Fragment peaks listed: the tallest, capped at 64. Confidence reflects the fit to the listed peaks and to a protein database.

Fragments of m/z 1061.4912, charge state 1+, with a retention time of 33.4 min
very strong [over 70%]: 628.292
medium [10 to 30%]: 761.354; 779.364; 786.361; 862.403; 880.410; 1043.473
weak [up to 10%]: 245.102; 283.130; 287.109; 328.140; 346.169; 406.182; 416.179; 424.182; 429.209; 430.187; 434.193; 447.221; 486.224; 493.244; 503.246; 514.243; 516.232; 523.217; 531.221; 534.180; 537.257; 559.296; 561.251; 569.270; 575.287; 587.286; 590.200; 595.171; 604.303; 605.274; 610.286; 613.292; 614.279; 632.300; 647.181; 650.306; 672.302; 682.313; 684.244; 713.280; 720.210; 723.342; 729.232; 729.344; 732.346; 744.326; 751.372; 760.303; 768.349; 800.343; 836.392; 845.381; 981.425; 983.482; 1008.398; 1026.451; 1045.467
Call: FQGTPTFTY - 0.99
Modifications: none; Calculated monoisotopic mass: 1060.4866 Da; Share of listed intensity explained: 55%; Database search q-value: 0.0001; From protein: Syntaxin-binding protein 2 (STXBP2, Q15833); Precursor neutral mass: 1060.484 Da; Residues whose order the peaks leave open: F1-Q2, P5-T6
Fragment matches:
283.130,y2
346.169,internal PTF
430.187,y3
434.193,b4
447.221,internal TPTF
604.303,a6
610.286,y5-H2O
614.279,b6-H2O
628.292,y5
632.300,b6
729.344,y6
751.372,a7
761.354,b7-H2O
768.349,y7-H2O
779.364,b7
786.361,y7
862.403,b8-H2O
880.410,b8
1043.473,p-H2O

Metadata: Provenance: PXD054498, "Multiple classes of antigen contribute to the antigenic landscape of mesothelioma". Organism of origin: Homo sapiens. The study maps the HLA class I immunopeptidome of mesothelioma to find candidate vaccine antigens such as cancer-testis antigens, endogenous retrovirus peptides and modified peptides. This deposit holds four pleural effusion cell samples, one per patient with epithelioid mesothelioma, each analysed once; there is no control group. Experimental condition: material: pleural effusion cells; clinical group: epithelioid malignant pleural mesothelioma; extract: HLA class I peptides (W6/32 immunoprecipitation). Proteolytic digestion was not part of the sample preparation. Data acquired on Bruker Daltonics timsTOF series.